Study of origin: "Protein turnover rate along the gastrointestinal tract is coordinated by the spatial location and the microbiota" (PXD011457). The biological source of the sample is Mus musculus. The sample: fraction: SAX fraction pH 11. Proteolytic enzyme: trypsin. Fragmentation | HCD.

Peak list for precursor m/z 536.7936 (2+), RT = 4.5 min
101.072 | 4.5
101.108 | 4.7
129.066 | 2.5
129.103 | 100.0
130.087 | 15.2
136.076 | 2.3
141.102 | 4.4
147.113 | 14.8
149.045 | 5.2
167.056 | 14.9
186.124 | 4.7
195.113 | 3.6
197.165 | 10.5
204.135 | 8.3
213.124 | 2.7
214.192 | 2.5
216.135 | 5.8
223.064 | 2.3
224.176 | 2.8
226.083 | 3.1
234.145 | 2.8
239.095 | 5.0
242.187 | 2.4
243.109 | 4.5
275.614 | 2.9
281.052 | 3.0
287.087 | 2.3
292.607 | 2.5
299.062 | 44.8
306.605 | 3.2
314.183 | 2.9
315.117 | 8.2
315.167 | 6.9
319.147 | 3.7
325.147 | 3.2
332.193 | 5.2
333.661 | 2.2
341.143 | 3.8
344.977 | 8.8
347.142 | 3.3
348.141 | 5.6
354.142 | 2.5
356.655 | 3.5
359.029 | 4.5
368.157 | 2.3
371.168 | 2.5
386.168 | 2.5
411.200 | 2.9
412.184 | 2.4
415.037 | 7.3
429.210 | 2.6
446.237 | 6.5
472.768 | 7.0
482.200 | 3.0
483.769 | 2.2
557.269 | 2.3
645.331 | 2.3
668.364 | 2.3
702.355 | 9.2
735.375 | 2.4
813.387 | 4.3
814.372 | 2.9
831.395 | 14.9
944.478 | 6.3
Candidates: {"KIEGAQNQGK": 0.99}
Molecular formula: C44H77N15O16
Explained intensity: 52%
Bonds covered: 8 of 9
Source protein: Ribosome-binding protein 1 (Rrbp1, Q99PL5)
Taxon: Mus musculus
Order taken from the database: A5-Q6
Assigned peaks:
* 101.072 = imm Q
* 101.108 = a1
* 129.103 = y1-H2O
* 130.087 = y1-NH3
* 147.113 = y1
* 186.124 = y2-H2O
* 204.135 = y2
* 214.192 = a2
* 224.176 = b2-H2O
* 242.187 = b2
* 314.183 = y3-H2O
* 315.167 = y3-NH3
* 332.193 = y3
* 371.168 = internal QNQ
* 386.168 = internal EGAQ
* 429.210 = y4-NH3
* 446.237 = y4
* 557.269 = y5-NH3
* 645.331 = y6
* 702.355 = y7
* 813.387 = y8-H2O
* 814.372 = y8-NH3
* 831.395 = y8
* 944.478 = y9